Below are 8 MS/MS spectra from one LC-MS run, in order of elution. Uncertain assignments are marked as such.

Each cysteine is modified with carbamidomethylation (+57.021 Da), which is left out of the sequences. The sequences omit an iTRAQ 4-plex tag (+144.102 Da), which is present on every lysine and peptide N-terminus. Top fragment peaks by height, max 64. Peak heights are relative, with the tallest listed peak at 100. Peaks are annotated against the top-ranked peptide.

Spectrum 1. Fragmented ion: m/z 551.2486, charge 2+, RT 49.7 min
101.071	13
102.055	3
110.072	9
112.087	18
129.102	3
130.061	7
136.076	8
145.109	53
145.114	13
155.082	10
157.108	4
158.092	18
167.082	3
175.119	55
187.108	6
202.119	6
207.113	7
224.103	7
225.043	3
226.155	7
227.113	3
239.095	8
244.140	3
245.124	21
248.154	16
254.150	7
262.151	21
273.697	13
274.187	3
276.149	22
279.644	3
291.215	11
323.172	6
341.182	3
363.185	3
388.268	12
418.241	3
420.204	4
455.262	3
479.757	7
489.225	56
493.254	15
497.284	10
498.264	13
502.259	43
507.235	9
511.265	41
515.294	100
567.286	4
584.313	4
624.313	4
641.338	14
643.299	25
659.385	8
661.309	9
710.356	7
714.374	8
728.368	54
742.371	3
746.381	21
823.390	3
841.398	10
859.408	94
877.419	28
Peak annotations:
y1	175.12
y2	262.15
y4	418.24
y5	515.29
b1	276.15
b2	363.19
b3	420.20
y1-H2O	157.11
y1-NH3	158.09
y2-H2O	244.14
y2-NH3	245.12
y5-H2O	497.28
y5-NH3	498.26
y6-H3PO4	584.31
y7-H3PO4	641.34
y8-H3PO4	728.37
b4-H3PO4	489.23
b6-H3PO4	643.30
b7-H3PO4	742.37
a1	248.15
p-H3PO4++	502.26
int. PG	155.08
int. VS	187.11
int. PGV	254.15
int. PGVS	341.18
R-NH3 immonium	112.09
whole tag	145.11
Possible identities:
- MSGS(+79.97)PGVSR 0.99
From protein: Splicing factor, suppressor of white-apricot homolog (Sfswap, Q3USH5) | Precursor neutral mass: 1100.483 Da | Order not fixed by the main ion series: G6-V7

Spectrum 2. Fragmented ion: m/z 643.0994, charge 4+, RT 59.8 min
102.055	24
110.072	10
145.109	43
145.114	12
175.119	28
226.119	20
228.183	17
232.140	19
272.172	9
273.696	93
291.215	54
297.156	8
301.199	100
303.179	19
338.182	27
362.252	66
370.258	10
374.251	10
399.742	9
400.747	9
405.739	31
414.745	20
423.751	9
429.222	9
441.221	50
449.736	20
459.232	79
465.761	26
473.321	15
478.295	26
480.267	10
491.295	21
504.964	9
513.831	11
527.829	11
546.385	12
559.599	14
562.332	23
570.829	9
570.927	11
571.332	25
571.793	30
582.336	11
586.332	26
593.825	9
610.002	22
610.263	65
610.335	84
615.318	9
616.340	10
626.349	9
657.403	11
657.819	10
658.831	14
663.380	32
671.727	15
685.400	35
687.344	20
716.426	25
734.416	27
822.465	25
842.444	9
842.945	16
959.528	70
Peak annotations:
y1	291.22
y2	362.25
y3	491.30
y4	562.33
y5	663.38
y6	734.42
y8	959.53
y8++	480.27
y11++	716.43
y13++	822.47
y15+++	671.73
b1	232.14
b2	303.18
b4-H3PO4	459.23
b6-H3PO4++	414.75
int. PQA	297.16
int. TKV	473.32
int. PKPD	582.34
int. KPDT	586.33
int. PDTKV	685.40
E immonium	102.06
whole tag	145.11
Possible identities:
- SASS(+79.97)PKPDTKVPQATAEAK 0.70
- SAS(+79.97)SPKPDTKVPQATAEAK 0.25
The peaks do not settle the modification site.
From protein: Cell cycle exit and neuronal differentiation protein 1 (Cend1, Q9JKC6) | Precursor neutral mass: 2568.368 Da

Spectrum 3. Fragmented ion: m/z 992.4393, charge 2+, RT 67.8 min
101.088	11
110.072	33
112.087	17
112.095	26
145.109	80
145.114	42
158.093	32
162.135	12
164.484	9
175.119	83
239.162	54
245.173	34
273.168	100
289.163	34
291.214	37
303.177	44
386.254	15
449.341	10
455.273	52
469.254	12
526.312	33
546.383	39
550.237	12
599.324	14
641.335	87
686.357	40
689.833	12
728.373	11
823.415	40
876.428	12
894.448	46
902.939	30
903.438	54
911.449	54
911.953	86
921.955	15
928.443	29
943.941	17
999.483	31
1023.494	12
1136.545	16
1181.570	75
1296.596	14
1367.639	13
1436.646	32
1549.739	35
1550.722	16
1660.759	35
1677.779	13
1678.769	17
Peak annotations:
y1	175.12
y2	289.16
y4	550.24
b1	273.17
b2	386.25
y1-NH3	158.09
y5-CH4SO	599.32
y6-CH4SO	686.36
y7-CH4SO	823.42
y9-CH4SO	1023.49
y11-CH4SO	1181.57
y12-CH4SO	1296.60
y13-CH4SO	1367.64
b3-H3PO4	455.27
b4-H3PO4	526.31
b5-H3PO4	641.34
b6-H3PO4	728.37
b8-H3PO4	928.44
b9-H3PO4	999.48
b10-H3PO4	1136.55
a1	245.17
H immonium	110.07
R-NH3 immonium	112.09
whole tag	145.11
Possible identities:
- QLS(+79.97)ADSAEAHSLNM(+15.99)NR 0.98
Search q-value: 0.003 | From protein: Serine/threonine-protein kinase SIK3 (Sik3, Q6P4S6) | Precursor neutral mass: 1982.864 Da | Order not fixed by the main ion series: S3-L12, N13-M14

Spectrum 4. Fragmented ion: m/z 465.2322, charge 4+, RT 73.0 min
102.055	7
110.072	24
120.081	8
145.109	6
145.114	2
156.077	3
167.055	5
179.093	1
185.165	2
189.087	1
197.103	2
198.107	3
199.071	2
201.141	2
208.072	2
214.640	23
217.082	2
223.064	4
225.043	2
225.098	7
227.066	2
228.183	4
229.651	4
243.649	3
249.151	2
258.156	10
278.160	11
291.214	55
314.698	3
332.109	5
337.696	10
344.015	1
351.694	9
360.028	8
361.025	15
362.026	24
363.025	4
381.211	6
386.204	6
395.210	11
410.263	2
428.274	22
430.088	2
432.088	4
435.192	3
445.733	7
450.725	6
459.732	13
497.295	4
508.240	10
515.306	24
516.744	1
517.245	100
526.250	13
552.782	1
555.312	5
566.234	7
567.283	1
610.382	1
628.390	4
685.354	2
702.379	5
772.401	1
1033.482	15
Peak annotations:
y1	291.21
y2	428.27
y2++	214.64
y3	515.31
y3++	258.16
y4	628.39
y4++	314.70
b3++	243.65
b8++	566.23
y2-H2O	410.26
y3-H2O	497.30
y3-H2O++	249.15
y4-H2O	610.38
b4-H3PO4	555.31
b4-H3PO4++	278.16
b5-H3PO4	702.38
b5-H3PO4++	351.69
b6-H3PO4++	395.21
b6-H2O++	435.19
b7-H3PO4++	459.73
b8-H3PO4	1033.48
b8-H3PO4++	517.25
int. SE-CO	189.09
int. SH-CO	197.10
int. SE-H2O	199.07
int. SE	217.08
int. SH	225.10
int. SED	332.11
E immonium	102.06
H immonium	110.07
F immonium	120.08
whole tag	145.11
Possible identities:
- RQGS(+79.97)FSEDVISHK 0.98
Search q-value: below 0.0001 | From protein: Microtubule-actin cross-linking factor 1, isoforms 1/2/3/4 (Macf1, Q9QXZ0) | Precursor neutral mass: 1856.900 Da | Order not fixed by the main ion series: R1-G3, S4-D8

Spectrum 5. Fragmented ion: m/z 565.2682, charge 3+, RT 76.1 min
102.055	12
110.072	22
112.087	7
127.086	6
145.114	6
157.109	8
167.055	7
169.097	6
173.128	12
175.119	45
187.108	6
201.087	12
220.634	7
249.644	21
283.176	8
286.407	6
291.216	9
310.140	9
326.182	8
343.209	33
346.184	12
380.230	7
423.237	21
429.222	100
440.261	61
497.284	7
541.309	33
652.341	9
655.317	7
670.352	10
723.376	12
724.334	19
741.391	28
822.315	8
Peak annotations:
y1	175.12
y3	343.21
y4	440.26
y4++	220.63
y5	541.31
y6	670.35
y7	741.39
b2	346.18
y1-H2O	157.11
y3-NH3	326.18
y4-NH3	423.24
y6-H2O	652.34
y7-H2O	723.38
b3-H3PO4	429.22
b5-H3PO4	655.32
b6-H2O	822.32
int. PA	169.10
int. AE	201.09
E immonium	102.06
R-NH3 immonium	112.09
Possible identities:
- SNT(+79.97)PESIAETPPAR 0.98
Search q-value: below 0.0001 | From protein: Insulin receptor substrate 2 (Irs2, P81122) | Precursor neutral mass: 1692.783 Da | Order not fixed by the main ion series: S1-N2, T3-I7, P12-A13

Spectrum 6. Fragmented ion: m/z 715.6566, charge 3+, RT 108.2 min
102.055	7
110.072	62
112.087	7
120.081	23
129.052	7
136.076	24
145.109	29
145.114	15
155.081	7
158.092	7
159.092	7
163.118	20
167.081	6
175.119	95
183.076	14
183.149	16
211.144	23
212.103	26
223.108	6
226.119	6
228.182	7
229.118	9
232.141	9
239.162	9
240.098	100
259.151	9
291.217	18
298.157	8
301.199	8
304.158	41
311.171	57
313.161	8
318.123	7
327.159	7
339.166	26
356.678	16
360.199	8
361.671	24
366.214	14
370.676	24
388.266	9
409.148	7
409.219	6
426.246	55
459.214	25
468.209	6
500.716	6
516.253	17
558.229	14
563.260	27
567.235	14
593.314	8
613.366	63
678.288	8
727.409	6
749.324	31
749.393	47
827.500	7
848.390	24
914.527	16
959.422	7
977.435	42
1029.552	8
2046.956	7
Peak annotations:
y1	175.12
y5	613.37
y7	827.50
y8	914.53
y9	1029.55
b1	232.14
b2	360.20
y1-NH3	158.09
b4-H3PO4	516.25
b5-H3PO4++	327.16
b6-H3PO4++	370.68
b9-H3PO4++	567.24
H immonium	110.07
R-NH3 immonium	112.09
Y immonium	136.08
whole tag	145.11
Possible identities:
- SQS(+79.97)SHSYDDSTLPLIDR 0.55
- SQSS(+79.97)HSYDDSTLPLIDR 0.40
The peaks do not settle the modification site.
From protein: Catenin delta-1 (Ctnnd1, P30999) | Precursor neutral mass: 2143.948 Da

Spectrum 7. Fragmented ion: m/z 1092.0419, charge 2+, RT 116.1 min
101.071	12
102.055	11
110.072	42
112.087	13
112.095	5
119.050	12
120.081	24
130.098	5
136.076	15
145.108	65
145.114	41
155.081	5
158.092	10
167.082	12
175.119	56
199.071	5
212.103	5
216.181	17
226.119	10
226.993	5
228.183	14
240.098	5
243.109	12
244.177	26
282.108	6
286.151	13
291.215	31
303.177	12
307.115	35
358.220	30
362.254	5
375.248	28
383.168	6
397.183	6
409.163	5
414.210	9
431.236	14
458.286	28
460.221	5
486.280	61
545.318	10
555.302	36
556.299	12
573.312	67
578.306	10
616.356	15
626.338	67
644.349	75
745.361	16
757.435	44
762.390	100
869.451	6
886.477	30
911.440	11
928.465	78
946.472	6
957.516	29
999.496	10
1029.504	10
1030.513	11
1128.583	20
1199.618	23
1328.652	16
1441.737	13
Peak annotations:
y1	175.12
y2	303.18
y3	431.24
y4	578.31
y6	762.39
b1	244.18
b2	358.22
b3	486.28
b4	573.31
b5	644.35
b6	757.44
b7	886.48
b8	957.52
y1-NH3	158.09
y2-NH3	286.15
y3-NH3	414.21
y6-NH3	745.36
y8-H3PO4	928.47
y9-H3PO4	1029.50
y10-H3PO4	1128.58
y11-H3PO4	1199.62
y12-H3PO4	1328.65
y13-H3PO4	1441.74
b4-H2O	555.30
b5-H2O	626.34
b7-NH3	869.45
a1	216.18
a3	458.29
a4	545.32
a5	616.36
int. NQ	243.11
int. PSFQ	460.22
Q immonium	101.07
E immonium	102.06
R-NH3 immonium	112.09
F immonium	120.08
whole tag	145.11
y9-H3PO4 iso1	1030.51
Possible identities:
- VNQSALEAVTPS(+79.97)PSFQQR 0.45
- VNQSALEAVT(+79.97)PSPSFQQR 0.45
The peaks do not settle the modification site.
From protein: DCC-interacting protein 13-alpha (Appl1, Q8K3H0) | Precursor neutral mass: 2182.069 Da

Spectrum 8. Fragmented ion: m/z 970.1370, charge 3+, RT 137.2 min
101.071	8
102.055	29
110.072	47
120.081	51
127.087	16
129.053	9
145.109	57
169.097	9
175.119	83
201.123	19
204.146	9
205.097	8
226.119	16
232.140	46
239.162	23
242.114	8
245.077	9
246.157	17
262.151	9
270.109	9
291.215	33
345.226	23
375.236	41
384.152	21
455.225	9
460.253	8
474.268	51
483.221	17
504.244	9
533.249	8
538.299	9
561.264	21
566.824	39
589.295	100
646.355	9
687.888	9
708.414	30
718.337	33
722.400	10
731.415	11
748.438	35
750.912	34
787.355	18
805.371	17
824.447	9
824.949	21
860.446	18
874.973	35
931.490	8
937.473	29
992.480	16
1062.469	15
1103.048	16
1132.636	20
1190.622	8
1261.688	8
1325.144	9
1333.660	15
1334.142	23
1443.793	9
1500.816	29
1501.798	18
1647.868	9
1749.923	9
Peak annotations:
y1	175.12
y3	375.24
y7	860.45
y8	1132.64
y8++	566.82
y9	1261.69
y10++	687.89
b1	232.14
b2	345.23
b3	474.27
b4	589.30
b5	718.34
b6	805.37
b8	1062.47
y11-H3PO4	1443.79
y11-H3PO4++	722.40
y12-H3PO4	1500.82
y12-H3PO4++	750.91
y13-H3PO4	1647.87
y13-H3PO4++	824.45
y14-H3PO4++	874.97
b6-H2O	787.36
a1	204.15
p-H3PO4+++	937.47
int. SL	201.12
int. FG	205.10
int. ED	245.08
Q immonium	101.07
E immonium	102.06
F immonium	120.08
whole tag	145.11
Possible identities:
- SLEDESQETFGS(+79.97)LEKENLESLR 0.90
From protein: Nestin (Nes, Q6P5H2) | Precursor neutral mass: 2907.389 Da | Order not fixed by the main ion series: Q7-E8, T9-S12, E16-E19, S20-L21

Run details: The sample was prepared from Mus musculus. Sample details: material: primary astrocytes; extract: singly phosphorylated peptides; fraction: 2. Proteolysis: trypsin. Spectra from Q Exactive.